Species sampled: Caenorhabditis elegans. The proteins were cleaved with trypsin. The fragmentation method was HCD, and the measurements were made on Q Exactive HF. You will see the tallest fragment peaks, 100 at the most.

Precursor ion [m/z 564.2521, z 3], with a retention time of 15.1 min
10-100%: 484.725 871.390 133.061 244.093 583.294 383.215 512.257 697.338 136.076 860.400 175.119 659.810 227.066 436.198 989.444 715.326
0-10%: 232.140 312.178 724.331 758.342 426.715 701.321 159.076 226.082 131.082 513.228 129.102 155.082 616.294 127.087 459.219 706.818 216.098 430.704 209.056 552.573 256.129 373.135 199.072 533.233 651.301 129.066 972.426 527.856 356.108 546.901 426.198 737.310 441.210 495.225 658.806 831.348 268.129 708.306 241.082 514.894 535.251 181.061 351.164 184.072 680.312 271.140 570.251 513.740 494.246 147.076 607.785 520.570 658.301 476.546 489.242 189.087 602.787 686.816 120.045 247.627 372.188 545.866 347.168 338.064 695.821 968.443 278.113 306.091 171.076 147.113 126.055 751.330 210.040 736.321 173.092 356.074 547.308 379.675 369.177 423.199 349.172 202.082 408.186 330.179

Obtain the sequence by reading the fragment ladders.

The 3+ precursor ion, m/z 564.2521, has neutral mass 1689.734 Da.

y fragments, read from the C-terminus, starting with one water and one proton (19.018):
y1 175.119: +156.101 = R
y2 312.178: +137.059 = H
y3 383.215: +71.037 = A
y4 512.257: +129.042 = E
y5 583.294: +71.037 = A
y6 697.338: +114.044 = N
y7 860.400: +163.062 = Y
y8 989.444: +129.044 = E
The gap from the last y ion to the whole peptide (MH+) is 701.30, which corresponds to residues left unassigned

b-ion series, N-terminus onward, starting at 1.007 (a proton):
b2 244.093: +243.086 = possibly D + Q, or E + N, or G + W
b3 373.135: +129.042 = E
b 831.348: +458.213 = residues left unassigned

Joining the ladders at b 373.135 and y 989.444: 329.17 = residues left unassigned

The steps fix [gap 243.086]E[gap 329.17]EYNAEAHR, where a mass stands for residues that they leave open.

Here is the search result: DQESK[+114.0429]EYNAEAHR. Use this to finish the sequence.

243.086: DQ, 243.086 by calculation
329.17: SK[+114.0429], 329.170 by calculation
Calculated mass 1689.734 Da; observed 1689.734 Da.

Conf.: 0.99
Fragment assignments: immonium Y = 136.08 | y1+ = 175.12 | a2+ = 216.10 | b2-H2O+ = 226.08 | b2-NH3+ = 227.07 | b2+ = 244.09 | y4-H2O++ = 247.63 | internal YN = 278.11 | y2+ = 312.18 | internal SK[+114.0429] = 330.18 | y6++ = 349.17 | b3-NH3+ = 356.11 | internal K[+114.0429]E = 372.19 | b3+ = 373.14 | y3+ = 383.22 | y7++ = 430.70 | internal ESK[+114.0429]-H2O = 441.21 | internal ESK[+114.0429] = 459.22 | y4-H2O+ = 494.25 | y8++ = 495.23 | y4+ = 512.26 | internal K[+114.0429]EY = 535.25 | y5+ = 583.29 | y9-NH3++ = 607.79 | y9++ = 616.29 | y10-NH3++ = 651.30 | y10++ = 659.81 | y6-NH3+ = 680.31 | y6+ = 697.34 | y11-H2O++ = 715.33 | y11++ = 724.33 | b6+ = 831.35 | y7+ = 860.40 | y8-NH3+ = 972.43 | y8+ = 989.44